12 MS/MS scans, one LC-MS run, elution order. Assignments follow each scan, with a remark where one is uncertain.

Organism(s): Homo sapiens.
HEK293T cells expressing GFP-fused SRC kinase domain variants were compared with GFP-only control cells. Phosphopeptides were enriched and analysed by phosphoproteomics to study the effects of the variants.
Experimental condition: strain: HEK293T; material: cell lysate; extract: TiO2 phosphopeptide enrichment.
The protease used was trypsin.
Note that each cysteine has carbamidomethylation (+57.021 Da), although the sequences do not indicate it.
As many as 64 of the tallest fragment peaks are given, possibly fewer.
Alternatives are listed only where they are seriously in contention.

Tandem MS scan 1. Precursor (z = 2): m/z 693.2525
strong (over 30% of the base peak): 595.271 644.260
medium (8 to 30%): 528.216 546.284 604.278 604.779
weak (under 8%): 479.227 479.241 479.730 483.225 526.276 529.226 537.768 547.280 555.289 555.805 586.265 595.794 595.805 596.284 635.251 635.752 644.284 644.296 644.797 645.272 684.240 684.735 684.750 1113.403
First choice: YS[Phospho]PRHS[Phospho]RS[Phospho]R (0.50); or Y[Phospho]S[Phospho]PRHSRS[Phospho]R (0.05)
Too few site-determining ions to place the modification firmly.
Fragment assignments (top candidate): 479.23 y7-H3PO4 2+ | 479.73 y7-H3PO4 2+ isotope | 528.22 y7 2+ | 644.26 prec-H3PO4 2+ | 684.24 prec-H2O 2+ | 684.74 prec-NH3 2+ | 1113.40 b8-H3PO4

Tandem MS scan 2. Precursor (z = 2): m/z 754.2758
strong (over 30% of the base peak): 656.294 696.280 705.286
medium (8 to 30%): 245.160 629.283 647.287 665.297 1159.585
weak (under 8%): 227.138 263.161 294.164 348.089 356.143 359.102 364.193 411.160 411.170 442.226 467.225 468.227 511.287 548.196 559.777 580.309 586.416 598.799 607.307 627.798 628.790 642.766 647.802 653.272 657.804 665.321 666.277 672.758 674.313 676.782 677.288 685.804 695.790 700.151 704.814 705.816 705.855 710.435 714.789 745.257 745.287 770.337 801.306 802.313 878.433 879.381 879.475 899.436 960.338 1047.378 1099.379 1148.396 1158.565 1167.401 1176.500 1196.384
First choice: no confident match

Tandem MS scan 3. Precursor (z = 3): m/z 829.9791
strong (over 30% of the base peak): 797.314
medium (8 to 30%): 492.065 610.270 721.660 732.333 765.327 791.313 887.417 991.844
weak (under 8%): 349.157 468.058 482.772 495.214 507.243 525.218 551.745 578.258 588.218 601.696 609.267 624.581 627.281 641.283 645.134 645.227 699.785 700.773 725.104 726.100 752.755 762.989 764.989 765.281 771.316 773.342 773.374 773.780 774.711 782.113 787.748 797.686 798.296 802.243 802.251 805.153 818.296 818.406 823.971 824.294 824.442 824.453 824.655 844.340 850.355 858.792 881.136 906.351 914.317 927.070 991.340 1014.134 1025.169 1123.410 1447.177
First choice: RQRGS[Phospho]ET[Phospho]DT[Phospho]DSEIHESASDK (0.30); or RQRGS[Phospho]ETDT[Phospho]DS[Phospho]EIHESASDK (0.10); or RQRGS[Phospho]ET[Phospho]DTDS[Phospho]EIHESASDK (0.10); or RQRGSET[Phospho]DT[Phospho]DS[Phospho]EIHESASDK (0.05)
Too few site-determining ions to place the modification firmly.
Fragment assignments (top candidate): 507.24 y5 | 551.75 y10 2+ | 609.27 y11 2+ | 699.79 y12 2+ | 752.76 b12-H3PO4 2+ | 773.34 y7 | 797.31 prec-H3PO4 3+ | 823.97 prec-H2O 3+ | 824.29 prec-NH3 3+ | 991.34 b15 2+ | 991.84 b15 2+ isotope

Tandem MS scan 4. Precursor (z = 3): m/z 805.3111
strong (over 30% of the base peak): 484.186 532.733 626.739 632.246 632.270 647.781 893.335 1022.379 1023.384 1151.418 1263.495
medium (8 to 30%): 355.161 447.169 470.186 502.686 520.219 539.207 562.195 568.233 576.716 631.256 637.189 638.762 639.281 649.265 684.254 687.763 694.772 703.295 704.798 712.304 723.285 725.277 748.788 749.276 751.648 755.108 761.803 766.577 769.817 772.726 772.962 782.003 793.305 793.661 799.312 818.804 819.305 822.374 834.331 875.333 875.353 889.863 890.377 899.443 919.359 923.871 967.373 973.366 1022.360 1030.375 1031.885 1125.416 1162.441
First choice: ASCAEETDGGVEGEEEDKEEED (0.60)
Fragment assignments: 447.17 y7 2+ | 502.69 y8-H2O 2+ | 631.26 y5-H2O | 632.25 y5-NH3 | 649.27 y5 | 749.28 b7 | 875.33 y7-H2O | 893.34 y7 | 1022.38 y8 | 1023.38 y8 isotope | 1151.42 y9

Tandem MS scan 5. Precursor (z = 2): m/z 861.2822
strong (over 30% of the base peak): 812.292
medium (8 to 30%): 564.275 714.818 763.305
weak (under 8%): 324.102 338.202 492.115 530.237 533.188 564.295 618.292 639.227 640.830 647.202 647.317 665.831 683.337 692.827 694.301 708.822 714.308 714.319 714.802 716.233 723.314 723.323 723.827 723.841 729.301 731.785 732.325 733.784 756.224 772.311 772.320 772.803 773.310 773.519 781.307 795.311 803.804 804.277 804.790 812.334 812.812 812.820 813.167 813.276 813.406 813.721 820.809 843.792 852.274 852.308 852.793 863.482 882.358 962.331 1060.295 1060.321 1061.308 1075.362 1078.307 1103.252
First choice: S[Phospho]RS[Phospho]RS[Phospho]YT[Phospho]PEYR (0.20); or S[Phospho]RS[Phospho]RSY[Phospho]T[Phospho]PEYR (0.20); or S[Phospho]RS[Phospho]RS[Phospho]Y[Phospho]TPEYR (0.05)
Too few site-determining ions to place the modification firmly.
Fragment assignments (top candidate): 324.10 b2 | 564.28 y4 | 647.20 b4 | 647.32 y5-H3PO4 | 716.23 b5-H3PO4 | 812.29 prec-H3PO4 2+ | 852.27 prec-H2O 2+ | 1060.30 b7-H3PO4 | 1075.36 y7

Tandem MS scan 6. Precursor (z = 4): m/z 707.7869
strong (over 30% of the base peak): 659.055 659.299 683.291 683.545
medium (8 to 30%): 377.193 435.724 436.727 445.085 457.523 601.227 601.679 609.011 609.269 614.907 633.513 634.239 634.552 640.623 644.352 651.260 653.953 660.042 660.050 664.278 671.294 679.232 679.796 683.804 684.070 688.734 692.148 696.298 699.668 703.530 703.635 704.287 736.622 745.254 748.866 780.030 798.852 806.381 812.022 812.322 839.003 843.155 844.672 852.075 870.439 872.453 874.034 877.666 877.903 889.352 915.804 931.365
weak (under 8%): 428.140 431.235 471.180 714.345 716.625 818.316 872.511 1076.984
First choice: none found

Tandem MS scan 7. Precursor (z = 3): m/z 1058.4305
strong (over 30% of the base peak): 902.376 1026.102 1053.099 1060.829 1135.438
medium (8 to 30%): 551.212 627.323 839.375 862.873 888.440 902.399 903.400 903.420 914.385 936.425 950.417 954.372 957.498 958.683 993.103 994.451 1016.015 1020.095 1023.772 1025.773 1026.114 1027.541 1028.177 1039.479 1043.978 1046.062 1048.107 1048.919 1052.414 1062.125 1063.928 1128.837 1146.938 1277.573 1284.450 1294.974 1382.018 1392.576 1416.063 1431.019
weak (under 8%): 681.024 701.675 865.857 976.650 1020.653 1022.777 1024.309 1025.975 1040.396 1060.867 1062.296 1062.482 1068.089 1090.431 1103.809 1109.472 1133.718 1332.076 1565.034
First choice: none found

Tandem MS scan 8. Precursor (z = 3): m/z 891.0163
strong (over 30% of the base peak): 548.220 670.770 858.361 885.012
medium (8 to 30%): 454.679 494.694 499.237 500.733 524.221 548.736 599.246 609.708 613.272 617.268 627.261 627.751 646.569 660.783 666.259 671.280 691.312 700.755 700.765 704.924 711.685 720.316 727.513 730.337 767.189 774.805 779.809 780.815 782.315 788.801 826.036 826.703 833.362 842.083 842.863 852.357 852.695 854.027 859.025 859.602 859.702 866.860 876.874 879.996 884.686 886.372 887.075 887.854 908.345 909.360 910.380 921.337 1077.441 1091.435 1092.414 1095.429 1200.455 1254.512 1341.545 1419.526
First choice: S[Phospho]RSLSNS[Phospho]NPDISGTPTS[Phospho]PDDEVR (0.30); or S[Phospho]RSLS[Phospho]NSNPDISGTPTS[Phospho]PDDEVR (0.20); or SRS[Phospho]LSNS[Phospho]NPDISGTPTS[Phospho]PDDEVR (0.15); or SRS[Phospho]LS[Phospho]NSNPDISGTPTS[Phospho]PDDEVR (0.10)
Too few site-determining ions to place the modification firmly.
Fragment assignments (top candidate): 454.68 b8-H3PO4 2+ | 499.24 y9-H3PO4 2+ | 524.22 b4 | 548.22 y9 2+ | 609.71 b10 2+ | 617.27 b11-H3PO4 2+ | 627.26 y11 2+ | 660.78 b12-H3PO4 2+ | 666.26 b11 2+ | 670.77 y12 2+ | 700.77 b12-H2O 2+ | 730.34 y6 | 779.81 b14-H2O 2+ | 788.80 b14 2+ | 833.36 y15 2+ | 858.36 prec-H3PO4 3+ | 885.01 prec-H2O 3+ | 887.85 b16 2+ | 908.35 b8-H3PO4 | 1077.44 y9-H2O | 1095.43 y9

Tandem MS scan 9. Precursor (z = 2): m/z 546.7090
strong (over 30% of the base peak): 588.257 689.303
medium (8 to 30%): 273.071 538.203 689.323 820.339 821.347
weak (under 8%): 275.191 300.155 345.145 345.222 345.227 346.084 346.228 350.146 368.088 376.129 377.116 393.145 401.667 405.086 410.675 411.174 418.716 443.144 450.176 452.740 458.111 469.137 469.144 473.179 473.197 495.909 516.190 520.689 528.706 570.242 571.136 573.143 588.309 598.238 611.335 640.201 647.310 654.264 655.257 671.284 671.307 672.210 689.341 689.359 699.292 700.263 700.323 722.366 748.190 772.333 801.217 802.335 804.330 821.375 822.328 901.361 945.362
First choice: GDDEVFDS[Phospho]K with an M+1 precursor (0.40)
Fragment assignments: 516.19 b5 | 804.33 y6 | 821.38 y7-H3PO4

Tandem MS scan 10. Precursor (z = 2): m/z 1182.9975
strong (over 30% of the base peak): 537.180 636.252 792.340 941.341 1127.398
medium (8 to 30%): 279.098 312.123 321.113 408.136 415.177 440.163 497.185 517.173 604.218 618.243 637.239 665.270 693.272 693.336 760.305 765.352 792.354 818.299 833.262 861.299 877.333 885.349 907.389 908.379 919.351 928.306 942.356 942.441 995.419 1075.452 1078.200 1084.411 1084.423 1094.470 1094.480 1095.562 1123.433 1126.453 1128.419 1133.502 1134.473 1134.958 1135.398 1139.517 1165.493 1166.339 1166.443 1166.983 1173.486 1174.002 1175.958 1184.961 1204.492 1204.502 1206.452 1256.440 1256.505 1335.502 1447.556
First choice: no confident match

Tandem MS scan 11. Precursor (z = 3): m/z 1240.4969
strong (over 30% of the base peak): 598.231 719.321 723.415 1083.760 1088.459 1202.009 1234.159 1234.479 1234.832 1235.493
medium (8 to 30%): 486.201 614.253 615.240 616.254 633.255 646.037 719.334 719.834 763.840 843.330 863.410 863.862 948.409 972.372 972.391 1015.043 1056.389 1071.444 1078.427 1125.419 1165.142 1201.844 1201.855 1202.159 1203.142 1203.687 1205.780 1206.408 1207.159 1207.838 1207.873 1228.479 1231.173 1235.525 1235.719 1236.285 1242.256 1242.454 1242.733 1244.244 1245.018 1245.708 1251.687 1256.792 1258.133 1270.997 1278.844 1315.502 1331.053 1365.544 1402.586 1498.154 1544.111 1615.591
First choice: QGSGSSQPMEVQEGY[Phospho]GFGSGDDPY[Phospho]SSAEPHVSGVK with an M+2 precursor (0.35); or QGSGSSQPMEVQEGYGFGS[Phospho]GDDPY[Phospho]SSAEPHVSGVK with an M+2 precursor (0.10); or QGSGSSQPMEVQEGY[Phospho]GFGSGDDPYSS[Phospho]AEPHVSGVK with an M+2 precursor (0.05)
Too few site-determining ions to place the modification firmly.
Fragment assignments (top candidate): 486.20 internal QPME | 614.25 b7-H2O | 615.24 b7-NH3 | 719.32 y13 2+ | 723.42 y7 | 843.33 b9-NH3 | 972.37 b10-NH3 | 1071.44 b11-NH3 | 1088.46 b11 | 1207.16 prec-H3PO4 3+ | 1234.16 prec-NH3 3+ | 1242.45 y23-H2O 2+ | 1315.50 y24 2+ | 1402.59 b14

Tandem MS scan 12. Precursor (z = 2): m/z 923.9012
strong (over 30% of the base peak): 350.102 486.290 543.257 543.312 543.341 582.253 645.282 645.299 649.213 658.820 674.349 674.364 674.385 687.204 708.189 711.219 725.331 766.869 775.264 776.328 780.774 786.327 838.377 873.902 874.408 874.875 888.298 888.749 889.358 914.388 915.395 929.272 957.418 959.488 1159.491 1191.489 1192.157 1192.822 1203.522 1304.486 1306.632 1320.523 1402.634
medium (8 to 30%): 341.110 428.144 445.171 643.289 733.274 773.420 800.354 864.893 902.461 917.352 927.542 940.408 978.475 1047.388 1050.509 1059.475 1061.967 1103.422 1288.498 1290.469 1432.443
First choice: NGSGELS[Phospho]YGEVMGPLEK (0.50); or NGSGELSY[Phospho]GEVMGPLEK (0.45)
Too few site-determining ions to place the modification firmly.
Source protein: Sal-like protein 2 (SALL2, Q9Y467) | Species: Homo sapiens
Fragment assignments (top candidate): 428.14 b5-NH3 | 445.17 b5 | 486.29 y4 | 543.31 y5 | 645.28 y11 2+ | 674.35 y6 | 773.42 y7 | 786.33 y14-NH3 2+ | 838.38 y15 2+ | 888.30 b8 | 902.46 y8 | 915.40 prec-NH3 2+ | 959.49 y9 | 1304.49 b12 | 1402.63 y12